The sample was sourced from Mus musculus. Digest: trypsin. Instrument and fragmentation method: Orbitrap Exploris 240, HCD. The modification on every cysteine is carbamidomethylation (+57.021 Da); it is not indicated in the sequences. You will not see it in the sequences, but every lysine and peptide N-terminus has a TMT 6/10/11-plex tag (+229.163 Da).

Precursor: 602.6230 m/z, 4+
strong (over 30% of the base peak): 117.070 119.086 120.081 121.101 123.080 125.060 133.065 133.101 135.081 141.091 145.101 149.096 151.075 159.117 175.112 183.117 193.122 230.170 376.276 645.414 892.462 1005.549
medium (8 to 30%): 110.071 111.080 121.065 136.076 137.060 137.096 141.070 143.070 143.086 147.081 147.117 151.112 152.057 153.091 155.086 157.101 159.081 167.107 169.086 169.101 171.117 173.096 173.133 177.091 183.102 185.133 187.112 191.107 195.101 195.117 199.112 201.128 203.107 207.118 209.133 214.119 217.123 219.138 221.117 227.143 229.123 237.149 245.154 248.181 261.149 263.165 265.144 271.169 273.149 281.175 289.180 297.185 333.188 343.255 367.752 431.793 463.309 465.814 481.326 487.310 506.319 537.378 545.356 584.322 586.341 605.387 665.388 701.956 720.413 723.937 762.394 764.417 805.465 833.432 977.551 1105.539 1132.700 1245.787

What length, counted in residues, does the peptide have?
A total of 15 residues.

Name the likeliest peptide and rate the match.
IYVDDGLISLQVKEK
Conf.: high

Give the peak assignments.
y7++ = 645.414; b6+ = 892.462; whole tag = 230.170; y1+ = 376.276; b7+ = 1005.549; y8++ = 701.956; y5++ = 545.356; b2+ = 506.319; y3++ = 431.793; y4++ = 481.326; a7+ = 977.551; y2-H2O+ = 487.310; imm Y = 136.076; b1+ = 343.255; b4+ = 720.413; b3+ = 605.387

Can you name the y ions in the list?
y1, y3, y4, y5, y7 and y8.

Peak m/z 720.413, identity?
m/z 720.413 represents b4+, namely the first 4 residues (IYVD), charge 1+.

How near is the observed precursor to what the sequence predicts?
The theoretical value, m/z 602.6158, yields a relative error of +11.9 ppm.